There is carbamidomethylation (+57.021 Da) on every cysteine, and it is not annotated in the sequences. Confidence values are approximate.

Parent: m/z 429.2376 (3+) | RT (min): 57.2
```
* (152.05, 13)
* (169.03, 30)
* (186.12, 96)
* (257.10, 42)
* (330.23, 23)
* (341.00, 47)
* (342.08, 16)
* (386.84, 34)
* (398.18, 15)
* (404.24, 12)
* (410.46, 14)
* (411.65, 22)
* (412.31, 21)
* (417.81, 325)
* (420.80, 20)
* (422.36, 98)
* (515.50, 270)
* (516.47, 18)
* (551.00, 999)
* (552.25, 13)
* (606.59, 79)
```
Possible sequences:
#1 GQAWALSHFLR - 99%
Modified residues: none
Matched intensity: 72%
Bonds covered: 5 of 10
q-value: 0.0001
Stretches of unproven order: G1-Q2, S7-R11
Assignments:
```
* (152.05, 13) "none"
* (169.03, 30) "b2-17"
* (186.12, 96) "b2"
* (257.10, 42) "b3"
* (330.23, 23) "y5^2"
* (341.00, 47) "none"
* (342.08, 16) "none"
* (386.84, 34) "y6^2"
* (398.18, 15) "none"
* (404.24, 12) "none"
* (410.46, 14) "none"
* (411.65, 22) "none"
* (412.31, 21) "none"
* (417.81, 325) "none"
* (420.80, 20) "none"
* (422.36, 98) "y7^2"
* (515.50, 270) "y8^2"
* (516.47, 18) "none"
* (551.00, 999) "y9^2"
* (552.25, 13) "none"
* (606.59, 79) "none"
```

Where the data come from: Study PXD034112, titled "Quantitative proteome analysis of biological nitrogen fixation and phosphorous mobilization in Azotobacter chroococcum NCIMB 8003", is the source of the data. Conditions of this sample: organism: Azotobacter chroococcum; strain: NCIMB 8003; material: cells. The peptides result from digestion with trypsin. The instrument in this experiment was Orbitrap Fusion; ions were fragmented by CID. Fragments were measured at unit resolution, so match them within 0.5 m/z.